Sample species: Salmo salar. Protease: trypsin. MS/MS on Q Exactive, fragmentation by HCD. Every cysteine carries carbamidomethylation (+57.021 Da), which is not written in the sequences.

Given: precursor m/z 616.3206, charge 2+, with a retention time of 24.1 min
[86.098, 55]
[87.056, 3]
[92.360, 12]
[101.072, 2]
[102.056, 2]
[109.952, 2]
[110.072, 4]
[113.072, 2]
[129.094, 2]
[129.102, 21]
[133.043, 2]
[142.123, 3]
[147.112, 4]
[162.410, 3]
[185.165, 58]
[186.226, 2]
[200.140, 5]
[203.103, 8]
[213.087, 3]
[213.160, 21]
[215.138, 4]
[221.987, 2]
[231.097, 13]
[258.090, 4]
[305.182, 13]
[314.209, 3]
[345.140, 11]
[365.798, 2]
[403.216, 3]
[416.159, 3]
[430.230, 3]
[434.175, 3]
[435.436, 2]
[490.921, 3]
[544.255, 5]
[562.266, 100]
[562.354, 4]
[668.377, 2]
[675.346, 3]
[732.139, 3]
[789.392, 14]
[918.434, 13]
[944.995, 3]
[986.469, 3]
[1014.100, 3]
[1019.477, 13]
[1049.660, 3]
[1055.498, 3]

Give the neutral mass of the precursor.
Multiplying (m/z − 1.00728) by 2 gives a neutral mass of 1230.627 Da.

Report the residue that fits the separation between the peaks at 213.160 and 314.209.
The distance between the peaks is 101.049, which fits the residue mass of threonine (T), 101.048.

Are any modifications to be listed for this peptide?
No, nothing to report.

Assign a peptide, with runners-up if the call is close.
VLTENIPCGTK
P(correct): 0.99

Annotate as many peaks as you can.
86.10	immonium L/I
87.06	immonium N
102.06	immonium E
129.10	y1-H2O
133.04	immonium C(cam)
147.11	y1
185.17	a2
203.10	TE-CO internal
213.09	TE-H2O internal
213.16	b2
215.14	LT internal
231.10	TE internal
258.09	PC internal
305.18	y3
314.21	b3
345.14	TEN internal
416.16	PCGT internal
544.26	y5-H2O
562.27	y5
675.35	y6
789.39	y7
918.43	y8
1019.48	y9

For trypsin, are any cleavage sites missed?
It has none.